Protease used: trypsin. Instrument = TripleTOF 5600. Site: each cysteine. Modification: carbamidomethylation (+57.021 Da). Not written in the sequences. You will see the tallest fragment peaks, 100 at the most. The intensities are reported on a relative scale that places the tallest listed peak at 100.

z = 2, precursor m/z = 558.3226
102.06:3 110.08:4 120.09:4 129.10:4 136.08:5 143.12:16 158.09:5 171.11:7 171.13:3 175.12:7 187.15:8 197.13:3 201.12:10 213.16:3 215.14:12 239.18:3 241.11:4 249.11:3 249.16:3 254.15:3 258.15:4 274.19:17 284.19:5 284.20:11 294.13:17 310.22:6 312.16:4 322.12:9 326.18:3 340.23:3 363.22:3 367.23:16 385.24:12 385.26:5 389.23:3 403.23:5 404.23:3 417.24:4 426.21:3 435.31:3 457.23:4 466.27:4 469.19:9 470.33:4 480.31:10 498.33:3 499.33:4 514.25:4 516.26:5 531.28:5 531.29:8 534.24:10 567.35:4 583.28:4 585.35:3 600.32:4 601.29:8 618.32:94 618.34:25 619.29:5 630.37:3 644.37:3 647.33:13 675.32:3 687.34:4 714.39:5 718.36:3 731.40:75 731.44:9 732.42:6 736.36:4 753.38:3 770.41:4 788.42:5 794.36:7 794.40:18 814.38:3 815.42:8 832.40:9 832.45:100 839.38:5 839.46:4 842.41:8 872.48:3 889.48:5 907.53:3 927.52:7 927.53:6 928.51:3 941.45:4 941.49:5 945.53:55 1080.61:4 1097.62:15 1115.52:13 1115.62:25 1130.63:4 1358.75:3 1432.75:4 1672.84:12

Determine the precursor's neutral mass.
It comes to 1114.631 Da, via (m/z − 1.00728) × 2.

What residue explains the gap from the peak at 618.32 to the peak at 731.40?
A residue mass of 113.08, that of leucine or isoleucine (L/I), matches the observed gap of 113.08.

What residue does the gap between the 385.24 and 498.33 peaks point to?
Here the gap is 113.09, a match for leucine or isoleucine (L/I) with its residue mass of 113.08.

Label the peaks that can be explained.
y7: 832.45
y5: 618.32
y6: 731.40
y8: 945.53
y2: 274.19
b4-H2O: 367.23
a2: 143.12
b4: 385.24
b5-H2O: 480.31
y7-NH3: 815.42
y4: 531.29
y5-NH3: 601.29
y8-H2O: 927.52
y1: 175.12
b2: 171.11
y1-NH3: 158.09
y3: 403.23
y4-NH3: 514.25
a5: 470.33
b6-H2O: 567.35
y8-NH3: 928.51
b5: 498.33
b6: 585.35

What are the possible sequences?
1. GILTISQEVR (very high)

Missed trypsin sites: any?
None.

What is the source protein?
Acetyltransferase component of pyruvate dehydrogenase complex (TcWFU_001800, A0ABR4Q7Y5, Taenia crassiceps), residues 671 to 680; number of other genes with the same peptide: 1.

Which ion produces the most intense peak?
The ion observed at m/z 832.45 is y7. It represents the last 7 residues (TISQEVR), charge 1+.